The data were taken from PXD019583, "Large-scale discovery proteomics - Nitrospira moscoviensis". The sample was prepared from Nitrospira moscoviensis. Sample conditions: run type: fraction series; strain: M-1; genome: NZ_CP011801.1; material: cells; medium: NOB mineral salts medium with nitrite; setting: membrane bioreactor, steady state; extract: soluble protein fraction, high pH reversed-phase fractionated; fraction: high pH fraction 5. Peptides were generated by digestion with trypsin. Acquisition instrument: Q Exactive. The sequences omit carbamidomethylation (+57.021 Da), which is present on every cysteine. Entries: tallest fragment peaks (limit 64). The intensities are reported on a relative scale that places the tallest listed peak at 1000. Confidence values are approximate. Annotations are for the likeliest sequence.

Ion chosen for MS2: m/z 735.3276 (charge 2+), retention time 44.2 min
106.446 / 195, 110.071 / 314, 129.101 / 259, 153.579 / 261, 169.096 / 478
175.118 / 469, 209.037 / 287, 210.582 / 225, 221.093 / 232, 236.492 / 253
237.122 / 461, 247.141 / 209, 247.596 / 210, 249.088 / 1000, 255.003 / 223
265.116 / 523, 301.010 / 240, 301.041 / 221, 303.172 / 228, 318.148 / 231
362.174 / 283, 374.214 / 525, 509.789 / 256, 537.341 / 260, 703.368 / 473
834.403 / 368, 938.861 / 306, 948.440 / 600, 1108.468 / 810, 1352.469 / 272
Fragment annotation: y1 = 175.118, a2 = 221.093, b2 = 249.088, y3 = 303.172, b3 = 362.174, y4 = 374.214, y7 = 703.368, y8 = 834.403, y9 = 948.440, y10 = 1108.468
Top candidate: M[Oxidation]TLCNMSIEAGAR
Est. probability: 99%
Modifications: oxidation on M1 | Mass error: -4.5 ppm | Share of listed intensity explained: 47% | Neutral mass: 1468.641 Da | Stretches of unproven order: M1-T2, S7-E9, G11-A12